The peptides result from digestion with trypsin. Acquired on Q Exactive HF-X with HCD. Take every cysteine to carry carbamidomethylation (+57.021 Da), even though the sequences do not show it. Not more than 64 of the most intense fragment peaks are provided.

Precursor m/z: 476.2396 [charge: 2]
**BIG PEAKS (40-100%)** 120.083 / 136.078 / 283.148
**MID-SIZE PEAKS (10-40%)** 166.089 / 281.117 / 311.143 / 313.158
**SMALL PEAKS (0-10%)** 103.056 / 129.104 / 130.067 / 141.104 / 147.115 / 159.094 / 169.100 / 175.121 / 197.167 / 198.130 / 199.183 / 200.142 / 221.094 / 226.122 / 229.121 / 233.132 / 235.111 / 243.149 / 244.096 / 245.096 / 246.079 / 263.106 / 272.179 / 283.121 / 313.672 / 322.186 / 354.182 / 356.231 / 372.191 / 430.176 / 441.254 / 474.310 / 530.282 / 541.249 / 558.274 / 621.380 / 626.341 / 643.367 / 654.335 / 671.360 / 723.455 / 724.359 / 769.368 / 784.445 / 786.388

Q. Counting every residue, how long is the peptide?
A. Number of residues: 7.

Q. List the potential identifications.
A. KNEWLDF
Certainty: confident

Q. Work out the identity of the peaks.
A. immonium F = 120.08, immonium W = 159.09, y(1) = 166.09, b(2)-NH3 = 226.12, b(2) = 243.15, y(2)-H2O = 263.11, y(2) = 281.12, b(3)-H2O = 354.18, b(3) = 372.19, int. NEW = 430.18, a(4) = 530.28, b(4)-NH3 = 541.25, b(4) = 558.27, a(5) = 643.37, b(5)-NH3 = 654.34, b(5) = 671.36, b(6)-NH3 = 769.37, b(6) = 786.39

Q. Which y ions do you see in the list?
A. y1 and y2.

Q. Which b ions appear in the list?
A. b2, b3, b4, b5 and b6.

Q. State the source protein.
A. DUF4064 domain-containing protein (RAK27_02150, A0AAW9JSC1, Carnobacterium maltaromaticum), residues 165 to 171.

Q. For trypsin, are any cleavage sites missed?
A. 1 missed, following K1.